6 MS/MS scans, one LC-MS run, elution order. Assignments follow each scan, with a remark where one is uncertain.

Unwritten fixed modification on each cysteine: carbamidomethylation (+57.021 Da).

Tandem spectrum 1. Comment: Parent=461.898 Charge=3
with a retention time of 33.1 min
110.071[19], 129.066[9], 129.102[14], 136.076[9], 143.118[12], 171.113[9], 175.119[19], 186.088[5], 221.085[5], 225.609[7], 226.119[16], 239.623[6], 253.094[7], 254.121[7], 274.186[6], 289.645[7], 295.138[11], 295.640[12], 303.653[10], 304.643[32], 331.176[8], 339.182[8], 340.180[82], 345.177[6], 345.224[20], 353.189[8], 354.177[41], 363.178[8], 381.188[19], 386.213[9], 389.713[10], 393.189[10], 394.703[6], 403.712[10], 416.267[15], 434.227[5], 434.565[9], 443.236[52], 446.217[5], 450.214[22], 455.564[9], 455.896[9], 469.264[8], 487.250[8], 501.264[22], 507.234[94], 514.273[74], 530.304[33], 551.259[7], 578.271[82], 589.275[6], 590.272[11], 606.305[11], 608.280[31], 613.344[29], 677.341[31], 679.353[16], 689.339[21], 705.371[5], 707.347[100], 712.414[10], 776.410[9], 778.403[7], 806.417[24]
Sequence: PASHGTGVVAGGAM(+15.99)R
Certainty: 99%
Explained peaks:
110.071[19] H immonium, 129.066[9] internal-AG, 129.102[14] ?, 136.076[9] ?, 143.118[12] internal-VA-CO, 171.113[9] internal-VA, 175.119[19] y1+, 186.088[5] internal-AGG, 221.085[5] ?, 225.609[7] b5++, 226.119[16] ?, 239.623[6] ?, 253.094[7] ?, 254.121[7] y5++, 274.186[6] ?, 289.645[7] ?, 295.138[11] ?, 295.640[12] b7-H2O++, 303.653[10] ?, 304.643[32] b7++, 331.176[8] ?, 339.182[8] ?, 340.180[82] ?, 345.177[6] ?, 345.224[20] ?, 353.189[8] ?, 354.177[41] b8++, 363.178[8] ?, 381.188[19] ?, 386.213[9] y4-CH4SO+, 389.713[10] ?, 393.189[10] b4+, 394.703[6] b9-H2O++, 403.712[10] b9++, 416.267[15] ?, 434.227[5] ?, 434.565[9] ?, 443.236[52] y5-CH4SO+, 446.217[5] ?, 450.214[22] b5+, 455.564[9] ?, 455.896[9] prec-H2O+++, 469.264[8] ?, 487.250[8] b12-H2O++, 501.264[22] ?, 507.234[94] y5+, 514.273[74] y6-CH4SO+, 530.304[33] ?, 551.259[7] b6+, 578.271[82] y6+, 589.275[6] ?, 590.272[11] b7-H2O+, 606.305[11] ?, 608.280[31] b7+, 613.344[29] y7-CH4SO+, 677.341[31] y7+, 679.353[16] a8+, 689.339[21] b8-H2O+, 705.371[5] ?, 707.347[100] b8+, 712.414[10] y8-CH4SO+, 776.410[9] y8+, 778.403[7] ?, 806.417[24] b9+

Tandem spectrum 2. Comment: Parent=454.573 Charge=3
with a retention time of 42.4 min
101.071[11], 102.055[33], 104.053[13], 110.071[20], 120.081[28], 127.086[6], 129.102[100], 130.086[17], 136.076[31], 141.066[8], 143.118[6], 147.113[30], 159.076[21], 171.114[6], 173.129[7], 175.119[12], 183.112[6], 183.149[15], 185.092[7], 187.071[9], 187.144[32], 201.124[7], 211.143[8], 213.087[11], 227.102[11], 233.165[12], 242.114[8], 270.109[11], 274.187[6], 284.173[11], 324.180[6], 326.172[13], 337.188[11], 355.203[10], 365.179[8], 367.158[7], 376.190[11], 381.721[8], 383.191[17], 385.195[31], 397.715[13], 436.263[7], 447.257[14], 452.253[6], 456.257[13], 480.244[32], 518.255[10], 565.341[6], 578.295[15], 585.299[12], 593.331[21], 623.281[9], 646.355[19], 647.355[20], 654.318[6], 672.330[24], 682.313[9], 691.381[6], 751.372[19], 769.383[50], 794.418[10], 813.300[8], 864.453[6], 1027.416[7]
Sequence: LGT(-18.01)EPLPSETAHK
Certainty: 55%
Other contenders: LGTE(-18.01)PLPSETAHK 30%; none of these 15%
Too few site-determining ions to place the modification firmly.
Explained peaks (first sequence):
101.071[11] ?, 102.055[33] E immonium, 104.053[13] ?, 110.071[20] H immonium, 120.081[28] ?, 127.086[6] ?, 129.102[100] y1-H2O+, 130.086[17] y1-NH3+, 136.076[31] ?, 141.066[8] ?, 143.118[6] a2+, 147.113[30] y1+, 159.076[21] ?, 171.114[6] b2+, 173.129[7] ?, 175.119[12] ?, 183.112[6] ?, 183.149[15] ?, 185.092[7] ?, 187.071[9] ?, 187.144[32] ?, 201.124[7] ?, 211.143[8] ?, 213.087[11] ?, 227.102[11] ?, 233.165[12] ?, 242.114[8] ?, 270.109[11] internal-GT(-18.01)E, 274.187[6] ?, 284.173[11] y2+, 324.180[6] ?, 326.172[13] ?, 337.188[11] ?, 355.203[10] ?, 365.179[8] b4-H2O+, 367.158[7] internal-GT(-18.01)EP, 376.190[11] y7-H2O++, 381.721[8] ?, 383.191[17] b4+, 385.195[31] y7++, 397.715[13] ?, 436.263[7] ?, 447.257[14] ?, 452.253[6] a5+, 456.257[13] y4+, 480.244[32] b5+, 518.255[10] ?, 565.341[6] ?, 578.295[15] ?, 585.299[12] y5+, 593.331[21] b6+, 623.281[9] internal-PSETAH, 646.355[19] ?, 647.355[20] ?, 654.318[6] y6-H2O+, 672.330[24] y6+, 682.313[9] ?, 691.381[6] ?, 751.372[19] y7-H2O+, 769.383[50] y7+, 794.418[10] ?, 813.300[8] ?, 864.453[6] y8-H2O+, 1027.416[7] ?

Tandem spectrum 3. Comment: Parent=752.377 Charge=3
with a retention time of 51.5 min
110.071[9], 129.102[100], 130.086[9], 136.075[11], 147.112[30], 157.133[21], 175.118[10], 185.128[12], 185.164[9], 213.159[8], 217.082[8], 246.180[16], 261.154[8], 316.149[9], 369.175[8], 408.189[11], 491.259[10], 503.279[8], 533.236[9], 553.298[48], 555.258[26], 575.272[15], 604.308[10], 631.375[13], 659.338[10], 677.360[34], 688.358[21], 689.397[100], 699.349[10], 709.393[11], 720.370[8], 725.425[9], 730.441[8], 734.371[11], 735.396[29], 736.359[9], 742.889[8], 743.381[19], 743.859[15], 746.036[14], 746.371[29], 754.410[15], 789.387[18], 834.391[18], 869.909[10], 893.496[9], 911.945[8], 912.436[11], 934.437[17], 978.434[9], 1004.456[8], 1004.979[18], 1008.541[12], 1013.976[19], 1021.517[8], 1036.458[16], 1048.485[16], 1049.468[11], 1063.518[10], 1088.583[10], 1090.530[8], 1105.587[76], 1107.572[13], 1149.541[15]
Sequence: KVGFSASPCNTPDYVKQEVK at M+1
Certainty: 99%
Explained peaks:
110.071[9] ?, 129.102[100] y1-H2O+, 130.086[9] y1-NH3+, 136.075[11] Y immonium, 147.112[30] y1+, 157.133[21] ?, 175.118[10] ?, 185.128[12] ?, 185.164[9] ?, 213.159[8] ?, 217.082[8] ?, 246.180[16] y2+, 261.154[8] ?, 316.149[9] ?, 369.175[8] ?, 408.189[11] ?, 491.259[10] ?, 503.279[8] y4+, 533.236[9] ?, 553.298[48] y9++, 555.258[26] ?, 575.272[15] b11++, 604.308[10] ?, 631.375[13] y5+, 659.338[10] b7-H2O+, 677.360[34] b7+, 688.358[21] ?, 689.397[100] ?, 699.349[10] ?, 709.393[11] ?, 720.370[8] ?, 725.425[9] ?, 730.441[8] y6+, 734.371[11] ?, 735.396[29] ?, 736.359[9] ?, 742.889[8] ?, 743.381[19] ?, 743.859[15] ?, 746.036[14] prec-H2O+++, 746.371[29] prec-NH3+++, 754.410[15] ?, 789.387[18] y13++, 834.391[18] ?, 869.909[10] ?, 893.496[9] y7+, 911.945[8] y16++, 912.436[11] ?, 934.437[17] b9+, 978.434[9] ?, 1004.456[8] ?, 1004.979[18] b18++, 1008.541[12] y8+, 1013.976[19] y18++, 1021.517[8] ?, 1036.458[16] ?, 1048.485[16] b10+, 1049.468[11] ?, 1063.518[10] y19++, 1088.583[10] y9-NH3+, 1090.530[8] ?, 1105.587[76] y9+, 1107.572[13] ?, 1149.541[15] b11+

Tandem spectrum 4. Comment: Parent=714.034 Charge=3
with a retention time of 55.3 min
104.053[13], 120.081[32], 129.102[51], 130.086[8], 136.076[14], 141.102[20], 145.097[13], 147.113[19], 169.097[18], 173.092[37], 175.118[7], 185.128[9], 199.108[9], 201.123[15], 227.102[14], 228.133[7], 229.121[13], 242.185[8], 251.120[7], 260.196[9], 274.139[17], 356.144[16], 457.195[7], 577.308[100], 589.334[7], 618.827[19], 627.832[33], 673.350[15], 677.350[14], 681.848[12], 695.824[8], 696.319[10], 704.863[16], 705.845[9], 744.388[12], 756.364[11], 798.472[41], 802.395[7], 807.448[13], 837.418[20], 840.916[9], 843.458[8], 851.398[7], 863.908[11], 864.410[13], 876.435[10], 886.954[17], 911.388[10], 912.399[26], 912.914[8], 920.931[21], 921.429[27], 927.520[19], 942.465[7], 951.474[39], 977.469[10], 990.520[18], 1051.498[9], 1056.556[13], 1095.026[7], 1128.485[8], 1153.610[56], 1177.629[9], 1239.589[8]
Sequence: VEGSSTLLLNSCAPQAQHVK at M+1
Certainty: 60%
Other contenders: none of these 40%
Explained peaks:
104.053[13] ?, 120.081[32] ?, 129.102[51] y1-H2O+, 130.086[8] y1-NH3+, 136.076[14] ?, 141.102[20] ?, 145.097[13] ?, 147.113[19] y1+, 169.097[18] ?, 173.092[37] ?, 175.118[7] ?, 185.128[9] ?, 199.108[9] ?, 201.123[15] a2+, 227.102[14] ?, 228.133[7] ?, 229.121[13] b2+, 242.185[8] ?, 251.120[7] ?, 260.196[9] ?, 274.139[17] ?, 356.144[16] ?, 457.195[7] ?, 577.308[100] ?, 589.334[7] ?, 618.827[19] ?, 627.832[33] ?, 673.350[15] ?, 677.350[14] ?, 681.848[12] ?, 695.824[8] ?, 696.319[10] ?, 704.863[16] ?, 705.845[9] ?, 744.388[12] ?, 756.364[11] ?, 798.472[41] ?, 802.395[7] ?, 807.448[13] y7+, 837.418[20] ?, 840.916[9] ?, 843.458[8] ?, 851.398[7] ?, 863.908[11] ?, 864.410[13] ?, 876.435[10] ?, 886.954[17] ?, 911.388[10] ?, 912.399[26] ?, 912.914[8] ?, 920.931[21] ?, 921.429[27] ?, 927.520[19] ?, 942.465[7] ?, 951.474[39] ?, 977.469[10] ?, 990.520[18] ?, 1051.498[9] ?, 1056.556[13] ?, 1095.026[7] ?, 1128.485[8] ?, 1153.610[56] ?, 1177.629[9] ?, 1239.589[8] y11+

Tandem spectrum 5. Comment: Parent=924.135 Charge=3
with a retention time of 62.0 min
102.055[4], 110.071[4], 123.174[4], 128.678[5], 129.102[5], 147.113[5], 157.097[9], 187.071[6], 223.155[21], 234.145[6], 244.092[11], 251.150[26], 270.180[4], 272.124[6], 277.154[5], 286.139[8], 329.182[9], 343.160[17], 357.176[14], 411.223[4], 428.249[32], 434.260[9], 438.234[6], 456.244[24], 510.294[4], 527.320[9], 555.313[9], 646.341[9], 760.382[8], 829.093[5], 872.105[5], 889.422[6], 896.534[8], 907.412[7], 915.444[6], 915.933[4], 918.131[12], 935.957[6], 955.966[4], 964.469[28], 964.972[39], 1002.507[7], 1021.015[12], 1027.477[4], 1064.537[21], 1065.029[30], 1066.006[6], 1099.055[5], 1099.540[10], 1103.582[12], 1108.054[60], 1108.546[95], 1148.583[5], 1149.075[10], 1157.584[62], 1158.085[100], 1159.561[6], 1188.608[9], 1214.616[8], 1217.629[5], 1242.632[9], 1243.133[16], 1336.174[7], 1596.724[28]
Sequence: VGEGIVSSIGSSENHKSVLENPDSISK at M+1
Certainty: 99%
Explained peaks:
102.055[4] E immonium, 110.071[4] H immonium, 123.174[4] ?, 128.678[5] ?, 129.102[5] a2+, 147.113[5] y1+, 157.097[9] b2+, 187.071[6] internal-GE, 223.155[21] ?, 234.145[6] y2+, 244.092[11] internal-EN, 251.150[26] ?, 270.180[4] internal-GIV, 272.124[6] ?, 277.154[5] ?, 286.139[8] b3+, 329.182[9] ?, 343.160[17] b4+, 357.176[14] internal-LEN, 411.223[4] ?, 428.249[32] a5+, 434.260[9] y4+, 438.234[6] b5-H2O+, 456.244[24] b5+, 510.294[4] ?, 527.320[9] a6+, 555.313[9] b6+, 646.341[9] y6+, 760.382[8] y7+, 829.093[5] ?, 872.105[5] ?, 889.422[6] y8+, 896.534[8] ?, 907.412[7] ?, 915.444[6] ?, 915.933[4] ?, 918.131[12] prec-NH3+++, 935.957[6] y17++, 955.966[4] ?, 964.469[28] y18++, 964.972[39] y18++ M+1, 1002.507[7] y9+, 1021.015[12] y19++, 1027.477[4] ?, 1064.537[21] y20++, 1065.029[30] ?, 1066.006[6] ?, 1099.055[5] ?, 1099.540[10] y21-NH3++, 1103.582[12] ?, 1108.054[60] ?, 1108.546[95] ?, 1148.583[5] ?, 1149.075[10] y22-NH3++, 1157.584[62] y22++, 1158.085[100] y22++ M+1, 1159.561[6] b23-H2O++, 1188.608[9] y11+, 1214.616[8] ?, 1217.629[5] ?, 1242.632[9] y24++, 1243.133[16] y24++ M+1, 1336.174[7] ?, 1596.724[28] ?

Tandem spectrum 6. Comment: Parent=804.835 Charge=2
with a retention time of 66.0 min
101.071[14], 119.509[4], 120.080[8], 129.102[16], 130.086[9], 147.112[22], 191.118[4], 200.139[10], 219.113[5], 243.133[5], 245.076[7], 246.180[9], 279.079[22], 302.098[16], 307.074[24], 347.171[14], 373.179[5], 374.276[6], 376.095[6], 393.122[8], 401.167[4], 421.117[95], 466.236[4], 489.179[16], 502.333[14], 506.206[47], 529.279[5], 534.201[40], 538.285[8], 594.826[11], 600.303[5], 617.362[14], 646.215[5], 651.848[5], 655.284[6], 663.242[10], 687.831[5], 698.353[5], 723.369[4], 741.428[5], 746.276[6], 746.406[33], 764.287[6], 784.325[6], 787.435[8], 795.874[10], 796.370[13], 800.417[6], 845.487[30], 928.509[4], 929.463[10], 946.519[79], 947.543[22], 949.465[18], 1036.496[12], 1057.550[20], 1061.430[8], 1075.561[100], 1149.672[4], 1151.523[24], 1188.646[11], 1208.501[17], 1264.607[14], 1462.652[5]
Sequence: DEGVFNYEGGCYAK
Certainty: 90%
Explained peaks:
101.071[14] ?, 119.509[4] ?, 120.080[8] F immonium, 129.102[16] y1-H2O+, 130.086[9] y1-NH3+, 147.112[22] y1+, 191.118[4] ?, 200.139[10] y2-H2O+, 219.113[5] ?, 243.133[5] ?, 245.076[7] b2+, 246.180[9] ?, 279.079[22] ?, 302.098[16] b3+, 307.074[24] ?, 347.171[14] ?, 373.179[5] ?, 374.276[6] ?, 376.095[6] ?, 393.122[8] ?, 401.167[4] b4+, 421.117[95] ?, 466.236[4] ?, 489.179[16] ?, 502.333[14] ?, 506.206[47] ?, 529.279[5] ?, 534.201[40] ?, 538.285[8] ?, 594.826[11] ?, 600.303[5] ?, 617.362[14] ?, 646.215[5] ?, 651.848[5] ?, 655.284[6] y6+, 663.242[10] ?, 687.831[5] ?, 698.353[5] ?, 723.369[4] ?, 741.428[5] ?, 746.276[6] ?, 746.406[33] ?, 764.287[6] ?, 784.325[6] y7+, 787.435[8] ?, 795.874[10] ?, 796.370[13] ?, 800.417[6] ?, 845.487[30] ?, 928.509[4] ?, 929.463[10] ?, 946.519[79] ?, 947.543[22] ?, 949.465[18] ?, 1036.496[12] ?, 1057.550[20] ?, 1061.430[8] y9+, 1075.561[100] ?, 1149.672[4] ?, 1151.523[24] ?, 1188.646[11] ?, 1208.501[17] y10+, 1264.607[14] ?, 1462.652[5] ?

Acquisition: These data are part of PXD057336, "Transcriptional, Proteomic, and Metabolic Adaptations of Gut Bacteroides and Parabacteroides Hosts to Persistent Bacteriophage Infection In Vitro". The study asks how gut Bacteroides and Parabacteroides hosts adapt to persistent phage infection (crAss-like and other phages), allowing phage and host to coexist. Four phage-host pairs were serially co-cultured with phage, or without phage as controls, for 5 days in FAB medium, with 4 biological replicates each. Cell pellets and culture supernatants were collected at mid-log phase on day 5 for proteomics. Protease: trypsin. Acquisition: HCD on Orbitrap Exploris 480.